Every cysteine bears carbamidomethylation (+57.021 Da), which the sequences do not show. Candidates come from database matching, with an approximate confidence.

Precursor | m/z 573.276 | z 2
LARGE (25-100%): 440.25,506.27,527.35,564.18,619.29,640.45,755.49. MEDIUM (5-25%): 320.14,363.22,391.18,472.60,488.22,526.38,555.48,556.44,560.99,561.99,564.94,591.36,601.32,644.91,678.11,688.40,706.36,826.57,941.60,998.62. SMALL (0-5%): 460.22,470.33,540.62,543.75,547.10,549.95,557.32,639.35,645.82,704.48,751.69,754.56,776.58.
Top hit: FGDADISPGTR(+10)
Reliability: 99%
Molecular formula: C42[13C]6H74N10[15N]4O18
Calculated monoisotopic mass: 1144.5388 Da
Matched intensity: 80%
Bond coverage: 7 of 10
Protein match: Uncharacterized protein (NWMN_1324, A0A0H3KGE4)
Residues: 39-49
Organism: Staphylococcus aureus
Observed mass: 1144.537 Da
Stretches of unproven order: P8-R11
Ion assignments: 440.25 y4, 527.35 y5, 640.45 y6, 755.49 y7, 826.57 y8, 941.60 y9, 998.62 y10, 320.14 b3, 391.18 b4, 506.27 b5, 619.29 b6, 706.36 b7, 488.22 b5-H2O, 601.32 b6-H2O, 688.40 b7-H2O, 363.22 a4, 591.36 a6, 564.18 parent-H2O^2

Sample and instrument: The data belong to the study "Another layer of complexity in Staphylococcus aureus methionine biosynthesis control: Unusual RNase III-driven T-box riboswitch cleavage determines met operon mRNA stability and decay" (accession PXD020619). Species: Staphylococcus aureus subsp. aureus str. Newman. Digestion of the proteins employed trypsin. Ion dissociation was performed by CID. Expect fragment mass errors of up to 0.5 m/z.